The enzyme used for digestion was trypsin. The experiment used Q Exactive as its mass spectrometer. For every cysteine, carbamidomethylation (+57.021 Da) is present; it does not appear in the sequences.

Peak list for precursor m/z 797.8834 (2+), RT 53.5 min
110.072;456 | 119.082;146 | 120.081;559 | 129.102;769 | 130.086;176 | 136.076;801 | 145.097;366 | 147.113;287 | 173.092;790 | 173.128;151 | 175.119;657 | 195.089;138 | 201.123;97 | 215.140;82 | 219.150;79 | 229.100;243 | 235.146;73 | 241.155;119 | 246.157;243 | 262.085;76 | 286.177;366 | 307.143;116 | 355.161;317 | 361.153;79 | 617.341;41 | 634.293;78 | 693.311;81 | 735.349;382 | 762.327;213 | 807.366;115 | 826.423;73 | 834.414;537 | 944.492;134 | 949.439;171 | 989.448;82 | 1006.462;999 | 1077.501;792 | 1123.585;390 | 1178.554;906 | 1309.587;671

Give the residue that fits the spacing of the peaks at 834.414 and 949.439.
Taking the difference yields 115.025, in agreement with aspartate (D), residue mass 115.027.

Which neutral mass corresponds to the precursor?
Subtract 1.00728 from the m/z and multiply the result by 2: 1593.752 Da.

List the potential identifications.
TAIMTAGDVTQMEAR
Chance of being right: 99%

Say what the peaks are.
m/z 145.097: a2
m/z 173.092: b2
m/z 173.128: int(VT-CO)
m/z 175.119: y1
m/z 201.123: int(VT)
m/z 246.157: y2
m/z 286.177: b3
m/z 361.153: int(TQM)
m/z 634.293: y5
m/z 735.349: y6
m/z 834.414: y7
m/z 949.439: y8
m/z 989.448: y9-NH3
m/z 1006.462: y9
m/z 1077.501: y10
m/z 1178.554: y11
m/z 1309.587: y12

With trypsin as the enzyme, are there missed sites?
None present.

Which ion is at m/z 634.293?
The ion observed at m/z 634.293 is y5. It represents the last 5 residues (QMEAR), charge 1+.

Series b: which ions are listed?
b2 and b3.

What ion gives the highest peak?
The peak at m/z 1006.462 comes from y9, that is, the last 9 residues (GDVTQMEAR), charge 1+.